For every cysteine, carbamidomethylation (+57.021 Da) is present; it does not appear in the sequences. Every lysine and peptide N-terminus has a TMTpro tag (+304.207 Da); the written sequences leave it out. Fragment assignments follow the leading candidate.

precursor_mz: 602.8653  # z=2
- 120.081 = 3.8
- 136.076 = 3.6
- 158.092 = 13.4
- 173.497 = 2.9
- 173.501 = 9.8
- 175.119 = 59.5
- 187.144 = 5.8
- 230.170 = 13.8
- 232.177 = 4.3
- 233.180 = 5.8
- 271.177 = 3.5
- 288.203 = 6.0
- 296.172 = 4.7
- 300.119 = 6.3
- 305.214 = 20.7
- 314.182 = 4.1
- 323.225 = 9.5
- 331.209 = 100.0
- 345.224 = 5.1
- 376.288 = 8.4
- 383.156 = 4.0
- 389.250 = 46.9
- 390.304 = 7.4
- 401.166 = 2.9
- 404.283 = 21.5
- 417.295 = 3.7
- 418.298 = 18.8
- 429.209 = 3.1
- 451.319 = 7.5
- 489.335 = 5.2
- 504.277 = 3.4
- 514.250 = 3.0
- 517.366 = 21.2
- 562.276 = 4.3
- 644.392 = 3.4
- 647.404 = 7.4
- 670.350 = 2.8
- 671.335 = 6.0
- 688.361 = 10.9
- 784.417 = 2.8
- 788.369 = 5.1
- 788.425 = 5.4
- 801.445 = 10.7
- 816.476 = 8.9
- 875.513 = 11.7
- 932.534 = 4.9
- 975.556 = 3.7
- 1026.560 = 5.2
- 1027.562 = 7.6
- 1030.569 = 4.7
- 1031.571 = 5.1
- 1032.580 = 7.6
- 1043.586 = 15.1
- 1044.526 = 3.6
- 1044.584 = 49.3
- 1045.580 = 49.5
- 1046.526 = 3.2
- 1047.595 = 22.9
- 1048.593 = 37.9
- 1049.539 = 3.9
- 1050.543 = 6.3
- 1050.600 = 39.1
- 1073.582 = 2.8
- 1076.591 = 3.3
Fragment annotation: 175.12 y1 | 288.20 y2 | 389.25 y3 | 504.28 y4 | 688.36 y6 | 801.45 y7 | 404.28 b1 | 517.37 b2 | 816.48 b5 | 158.09 y1-NH3 | 271.18 y2-NH3 | 670.35 y6-H2O | 671.34 y6-NH3 | 784.42 y7-NH3 | 376.29 a1 | 300.12 int. PSD | 401.17 int. PSDT | 514.25 int. PSDTL | 305.21 whole tag
Putative peptide: VLPSDTLR
Probability: 0.99
Modifications: only the fixed ones | Chemical formula: C47[13C]7H94N12[15N]2O16 | Calculated mass: 1203.7148 Da | Precursor error: +1.1 ppm | Bond coverage: 6 of 7 | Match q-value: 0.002 | Organism: Rattus norvegicus | Measured neutral mass: 1203.716 Da | Stretches of unproven order: P3-S4
Probable co-eluting peptide: LATGLDGVR (2+, m/z 603.36): 331.21 y3 | 489.34 b2 | 647.40 b4 | 788.43 y8 | 875.51 b6 | 932.53 b7

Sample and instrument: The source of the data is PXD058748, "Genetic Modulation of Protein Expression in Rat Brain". Sampled organism(s): Rattus norvegicus. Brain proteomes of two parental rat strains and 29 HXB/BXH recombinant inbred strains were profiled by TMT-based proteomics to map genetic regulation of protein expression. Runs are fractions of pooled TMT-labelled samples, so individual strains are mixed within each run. Experimental condition: material: whole brain. Cleavage enzyme: trypsin. Tandem mass spectra were obtained on Orbitrap Fusion by means of HCD fragmentation.